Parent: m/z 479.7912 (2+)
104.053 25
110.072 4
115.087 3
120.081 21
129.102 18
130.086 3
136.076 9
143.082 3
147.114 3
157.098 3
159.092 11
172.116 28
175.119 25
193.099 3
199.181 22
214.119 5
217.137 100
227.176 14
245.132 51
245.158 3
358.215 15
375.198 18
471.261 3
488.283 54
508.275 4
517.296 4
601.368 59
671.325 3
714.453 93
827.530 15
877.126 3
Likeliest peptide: MLLILAER
Match probability: 99%
Other candidates: none
Calculated mass: 957.5681 Da; Precursor mass error: -0.3 ppm; Backbone bonds with an ion: 6 of 7; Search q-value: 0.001; Residues whose order the peaks leave open: A6-E7
Peaks accounted for: Imm-M at 104.05, y1 at 175.12, int LL-CO at 199.18, a2 at 217.14, int LL at 227.18, b2 at 245.13, b3 at 358.22, y3 at 375.20, y4-NH3 at 471.26, y4 at 488.28, y5 at 601.37, y6 at 714.45, y7 at 827.53

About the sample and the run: Digestion enzyme: trypsin. Recorded on Q Exactive.